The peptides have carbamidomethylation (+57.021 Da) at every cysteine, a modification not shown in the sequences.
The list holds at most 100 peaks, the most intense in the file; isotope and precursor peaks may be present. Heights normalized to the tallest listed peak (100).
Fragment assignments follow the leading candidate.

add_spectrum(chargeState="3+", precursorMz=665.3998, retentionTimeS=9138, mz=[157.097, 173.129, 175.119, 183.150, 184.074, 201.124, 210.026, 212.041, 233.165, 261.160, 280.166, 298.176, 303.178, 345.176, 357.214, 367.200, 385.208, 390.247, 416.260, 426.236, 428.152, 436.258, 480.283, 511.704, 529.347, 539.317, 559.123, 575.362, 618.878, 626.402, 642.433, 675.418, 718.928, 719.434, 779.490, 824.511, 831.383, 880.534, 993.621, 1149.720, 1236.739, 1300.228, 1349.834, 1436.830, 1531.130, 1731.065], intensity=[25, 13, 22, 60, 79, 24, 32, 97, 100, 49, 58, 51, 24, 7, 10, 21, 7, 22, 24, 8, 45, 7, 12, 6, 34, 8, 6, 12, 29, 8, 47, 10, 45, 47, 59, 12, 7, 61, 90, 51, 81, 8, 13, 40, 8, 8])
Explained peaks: 157.10 (internal GV), 173.13 (internal IS-28), 175.12 (y1), 201.12 (internal IS), 233.17 (a2), 261.16 (b2), 280.17 (internal SPI-18), 298.18 (internal SPI), 303.18 (y3), 345.18 (internal SISG), 357.21 (internal ISGV), 385.21 (internal SPIS), 390.25 (y7^2+), 416.26 (y4), 529.35 (y5), 575.36 (y11^2+), 618.88 (y12^2+), 642.43 (y6), 675.42 (y13^2+), 718.93 (y14^2+), 719.43 (y14^2+ 13C), 779.49 (y7), 880.53 (y8), 993.62 (y9), 1149.72 (y11), 1236.74 (y12), 1349.83 (y13), 1436.83 (y14)
Interpretation: LFSPISISGVLTHLLLGAR
Certainty: secure
Elemental formula: C93H156N24O24; Monoisotopic mass: 1993.1724 Da; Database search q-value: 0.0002; Neutral mass: 1993.178 Da; Order not fixed by the main ion series: L1-F2, S3-I5, G9-V10, G17-A18

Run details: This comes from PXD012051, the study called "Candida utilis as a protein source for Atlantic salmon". Derived from Salmo salar. Sample conditions: material: blood plasma. Proteins were proteolysed with trypsin. Instrument: Q Exactive.